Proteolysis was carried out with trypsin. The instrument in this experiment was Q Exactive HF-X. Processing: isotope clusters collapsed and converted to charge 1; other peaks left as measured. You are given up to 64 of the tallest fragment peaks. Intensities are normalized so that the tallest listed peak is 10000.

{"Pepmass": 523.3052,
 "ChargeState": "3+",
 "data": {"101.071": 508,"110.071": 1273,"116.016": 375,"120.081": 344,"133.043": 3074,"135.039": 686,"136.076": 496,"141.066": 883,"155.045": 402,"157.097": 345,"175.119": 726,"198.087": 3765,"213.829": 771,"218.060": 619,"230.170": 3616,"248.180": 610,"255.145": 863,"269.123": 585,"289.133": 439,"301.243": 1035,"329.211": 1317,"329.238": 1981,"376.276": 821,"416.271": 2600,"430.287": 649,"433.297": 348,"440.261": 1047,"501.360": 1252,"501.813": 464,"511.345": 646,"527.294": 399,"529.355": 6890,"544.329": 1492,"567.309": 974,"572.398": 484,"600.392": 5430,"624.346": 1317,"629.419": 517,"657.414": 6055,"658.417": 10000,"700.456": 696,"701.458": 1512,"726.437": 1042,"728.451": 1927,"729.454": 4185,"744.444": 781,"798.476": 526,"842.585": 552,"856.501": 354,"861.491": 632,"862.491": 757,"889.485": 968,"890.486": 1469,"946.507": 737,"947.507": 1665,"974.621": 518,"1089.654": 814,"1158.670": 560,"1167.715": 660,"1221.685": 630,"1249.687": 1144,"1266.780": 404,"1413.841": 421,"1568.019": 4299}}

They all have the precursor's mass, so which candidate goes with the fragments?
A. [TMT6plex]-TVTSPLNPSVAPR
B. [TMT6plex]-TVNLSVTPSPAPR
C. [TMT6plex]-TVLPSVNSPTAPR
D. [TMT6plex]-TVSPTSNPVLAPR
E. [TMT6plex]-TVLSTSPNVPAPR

[TMT6plex]-TVNLSVTPSPAPR, candidate B. Tally of matched b and y ions: 2 for A, 8 for B, 2 for C, 2 for D and 3 for E.

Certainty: very likely
Ion assignments: {"y1": 175.119, "y4": 440.261, "y5": 527.294, "y6": 624.346, "b2": 430.287, "b3": 544.329, "b4": 657.414, "b5": 744.444, "y2-NH3": 255.145, "b5-H2O": 726.437, "a4": 629.419, "intact tag": 230.170}